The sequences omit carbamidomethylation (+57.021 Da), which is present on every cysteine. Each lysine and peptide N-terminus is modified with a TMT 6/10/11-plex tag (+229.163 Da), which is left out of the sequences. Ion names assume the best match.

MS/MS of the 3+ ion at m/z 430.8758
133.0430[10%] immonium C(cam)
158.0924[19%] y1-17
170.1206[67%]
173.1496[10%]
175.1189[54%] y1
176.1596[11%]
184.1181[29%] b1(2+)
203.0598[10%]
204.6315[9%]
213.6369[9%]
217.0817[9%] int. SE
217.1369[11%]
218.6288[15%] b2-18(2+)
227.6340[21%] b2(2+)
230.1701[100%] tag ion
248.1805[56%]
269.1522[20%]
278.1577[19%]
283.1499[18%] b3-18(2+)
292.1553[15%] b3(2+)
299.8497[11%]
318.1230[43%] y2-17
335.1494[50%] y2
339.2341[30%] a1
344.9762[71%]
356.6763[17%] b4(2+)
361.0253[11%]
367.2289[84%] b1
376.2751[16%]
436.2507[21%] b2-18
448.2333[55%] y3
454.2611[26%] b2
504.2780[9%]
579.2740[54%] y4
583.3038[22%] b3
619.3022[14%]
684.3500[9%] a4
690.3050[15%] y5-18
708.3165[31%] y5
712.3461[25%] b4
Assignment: HSEEMICR (confidence 99%)
Mass error: -0.3 ppm; Bonds covered: 7 of 7; From protein: E3 ubiquitin-protein ligase RNF213 (RNF213, Q63HN8); Organism: Homo sapiens; Order taken from the database: none

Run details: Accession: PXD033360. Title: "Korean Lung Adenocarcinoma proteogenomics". Organism(s): Homo sapiens. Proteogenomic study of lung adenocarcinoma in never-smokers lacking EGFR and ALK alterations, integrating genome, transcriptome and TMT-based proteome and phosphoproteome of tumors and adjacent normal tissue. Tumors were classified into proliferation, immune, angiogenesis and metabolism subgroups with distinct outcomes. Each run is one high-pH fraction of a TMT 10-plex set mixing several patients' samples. Experimental condition: material: lung tissue; clinical group: never-smoker lung adenocarcinoma without EGFR or ALK alteration; extract: tryptic peptides, high-pH reversed-phase fraction, global proteome; fraction: 12. Digestion protease: trypsin. Spectra from Q Exactive, fragmentation method HCD.